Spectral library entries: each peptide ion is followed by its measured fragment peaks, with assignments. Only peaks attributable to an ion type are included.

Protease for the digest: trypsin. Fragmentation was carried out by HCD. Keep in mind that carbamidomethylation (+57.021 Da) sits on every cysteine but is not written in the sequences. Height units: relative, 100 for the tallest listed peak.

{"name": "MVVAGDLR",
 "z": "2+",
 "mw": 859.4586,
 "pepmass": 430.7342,
 "mz_array": [143.12, 171.11, 171.15, 175.12, 199.14, 203.12, 231.12, 244.09, 271.18, 288.20, 330.19, 343.16, 386.20, 443.23, 460.25, 514.26, 531.29, 630.36, 729.42],
 "intensity_array": [4, 5, 3, 16, 1, 100, 35, 3, 5, 88, 4, 3, 1, 2, 13, 3, 43, 90, 17],
 "ann": ["VA-CO internal", "VA internal", "VV-CO internal", "y1", "VV internal", "a2", "b2", "AGD internal", "y2-NH3", "y2", "b3", "VAGD internal", "y3-NH3", "y4-NH3", "y4", "y5-NH3", "y5", "y6", "y7"]}
Estimated confidence: 90%

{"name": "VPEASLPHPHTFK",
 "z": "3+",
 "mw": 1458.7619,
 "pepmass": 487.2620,
 "mz_array": [147.11, 169.13, 197.13, 270.11, 288.12, 294.18, 298.14, 315.17, 336.17, 385.17, 395.23, 432.23, 435.24, 454.24, 454.57, 483.24, 498.26, 532.29, 567.80, 595.31, 611.33, 629.34, 632.33, 632.83, 766.40, 813.41, 845.43, 863.45, 1063.57, 1134.61],
 "intensity_array": [15, 14, 5, 19, 13, 9, 21, 12, 6, 11, 23, 20, 14, 44, 56, 5, 11, 15, 19, 5, 15, 100, 13, 14, 10, 13, 9, 56, 8, 4],
 "ann": ["y1", "a2", "b2", "EAS-H2O internal", "EAS internal", "y2", "PEA internal", "y5(2+)", "PHT internal", "PEAS internal", "y3", "y7(2+)", "SLPH internal", "y12(3+)", "y12(3+) 13C", "PHTF internal", "PEASL internal", "y4", "y10(2+)", "PEASLP internal", "y5-H2O", "y5", "y11(2+)", "y11(2+) 13C", "y6", "b8-H2O", "y7-H2O", "y7", "y9", "y10"]}
Estimated confidence: 99%

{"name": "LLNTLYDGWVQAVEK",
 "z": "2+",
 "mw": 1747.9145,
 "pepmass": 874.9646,
 "mz_array": [147.11, 159.09, 187.14, 188.10, 198.09, 199.18, 215.14, 216.10, 227.18, 228.13, 258.15, 276.16, 299.17, 311.17, 329.18, 341.22, 359.13, 375.22, 424.25, 442.27, 446.26, 537.34, 574.32, 673.39, 916.49, 1031.52, 1194.58, 1307.66, 1308.67, 1408.71, 1522.75],
 "intensity_array": [18, 8, 6, 12, 21, 53, 25, 32, 36, 17, 13, 14, 15, 39, 31, 23, 6, 16, 40, 30, 44, 8, 37, 37, 45, 54, 100, 25, 25, 18, 16],
 "ann": ["y1", "immonium W", "TL-CO internal", "NT-CO internal", "NT-H2O internal", "a2", "TL internal", "NT internal", "b2", "LN internal", "y2-H2O", "y2", "VQA internal", "LNT-H2O internal", "LNT internal", "b3", "DGW internal", "y3", "b4-H2O", "b4", "y4", "b5-H2O", "y5", "y6", "y8", "y9", "y10", "y11", "y11 13C", "y12", "y13"]}
Estimated confidence: 99%